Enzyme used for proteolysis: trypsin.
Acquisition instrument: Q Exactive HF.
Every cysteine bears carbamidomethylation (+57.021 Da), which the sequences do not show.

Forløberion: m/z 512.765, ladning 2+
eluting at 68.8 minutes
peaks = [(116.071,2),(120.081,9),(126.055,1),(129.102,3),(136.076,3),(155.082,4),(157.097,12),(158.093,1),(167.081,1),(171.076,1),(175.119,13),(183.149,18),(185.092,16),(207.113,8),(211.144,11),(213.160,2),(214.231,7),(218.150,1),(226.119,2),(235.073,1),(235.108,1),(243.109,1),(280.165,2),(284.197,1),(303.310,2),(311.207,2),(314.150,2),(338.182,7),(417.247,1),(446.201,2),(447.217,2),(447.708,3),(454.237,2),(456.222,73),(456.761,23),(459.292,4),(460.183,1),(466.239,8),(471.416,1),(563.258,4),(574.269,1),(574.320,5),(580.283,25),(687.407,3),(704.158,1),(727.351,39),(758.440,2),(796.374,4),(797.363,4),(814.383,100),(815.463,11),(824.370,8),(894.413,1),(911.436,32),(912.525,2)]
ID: LPSFNQYR [0.99]
PTMs: none
Chemical formula: C47H69N13O13
Calculated monoisotopic mass: 1023.5138 Da
Matched intensity: 81%
From protein: Mucin-4 (MUC4, A0A2B4RR96)
Protein's organism: Stylophora pistillata
Precursor neutral mass: 1023.515 Da
Order not fixed by the main ion series: none
Identified fragments: imm. F (120.081), imm. Y (136.076), int. PS-CO (157.097), y1-NH3 (158.093), int. PS-H2O (167.081), y1 (175.119), a2 (183.149), int. PS (185.092), int. SF-CO (207.113), b2 (211.144), int. SF (235.108), int. NQ (243.109), b3-H2O (280.165), y2 (338.182), int. PSFN (446.201), y7-H2O(2+) (447.217), y7-NH3(2+) (447.708), y7(2+) (456.222), y3 (466.239), y4-NH3 (563.258), y4 (580.283), y5 (727.351), y6-H2O (796.374), y6-NH3 (797.363), y6 (814.383), y7-NH3 (894.413), y7 (911.436)
Another precursor seems to contribute: IPGAIDLQAK, 2+, precursor 513.30. Ions: y2 (218.150), y4 (459.292), y5 (574.320), y6 (687.407), y7 (758.440), y8 (815.463)